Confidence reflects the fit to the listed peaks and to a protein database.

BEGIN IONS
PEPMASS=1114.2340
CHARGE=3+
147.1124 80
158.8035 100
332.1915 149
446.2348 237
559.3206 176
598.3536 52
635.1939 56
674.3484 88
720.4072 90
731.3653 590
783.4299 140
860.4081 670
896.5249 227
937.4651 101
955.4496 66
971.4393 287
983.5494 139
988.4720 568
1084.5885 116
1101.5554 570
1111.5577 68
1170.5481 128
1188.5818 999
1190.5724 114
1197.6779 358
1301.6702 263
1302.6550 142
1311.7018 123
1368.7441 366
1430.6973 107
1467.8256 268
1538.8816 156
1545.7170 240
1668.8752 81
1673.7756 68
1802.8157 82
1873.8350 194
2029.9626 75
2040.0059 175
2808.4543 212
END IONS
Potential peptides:
* LLQKN(deam)GQLSTINGVAEQDELSLQEGDLNGQK (0.90)
* LLQ(deam)KNGQLSTINGVAEQDELSLQEGDLNGQK (0.05)
The doubt is over which residue is modified.
PTMs: deamidation on N5
Molecular formula: C140H234N40O54
Calculated monoisotopic mass: 3339.6794 Da
Mass error: +0.2 ppm
Matched intensity: 87%
Cleavages seen: 24 of 30
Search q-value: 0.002
Protein: A-kinase anchor protein 12 (AKAP12, Q02952)
Location: 55-85
Taxon: Homo sapiens
Order taken from the database: L1-N5, G6-Q7, G29-Q30
Fragment assignments (best match): 147.1124 -> y1 | 332.1915 -> y3 | 446.2348 -> y4 | 559.3206 -> y5 | 598.3536 -> b5 | 674.3484 -> y6 | 731.3653 -> y7 | 783.4299 -> b7 | 860.4081 -> y8 | 896.5249 -> b8 | 971.4393 -> y9-NH3 | 983.5494 -> b9 | 988.4720 -> y9 | 1084.5885 -> b10 | 1101.5554 -> y10 | 1111.5577 -> b21-H2O^2+ | 1170.5481 -> y22-H2O^2+ | 1188.5818 -> y11 | 1197.6779 -> b11 | 1301.6702 -> y12 | 1311.7018 -> b12 | 1368.7441 -> b13 | 1430.6973 -> y13 | 1467.8256 -> b14 | 1538.8816 -> b15 | 1545.7170 -> y14 | 1673.7756 -> y15 | 1802.8157 -> y16 | 2029.9626 -> y19 | 2040.0059 -> b19

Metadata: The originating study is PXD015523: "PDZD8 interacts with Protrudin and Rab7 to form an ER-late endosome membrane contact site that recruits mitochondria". The sample was sourced from Homo sapiens. Digestion of the proteins employed trypsin. The instrument was Q Exactive Plus. The peak lists were processed by MaxQuant, which moves fragments of known charge to their 1+ m/z.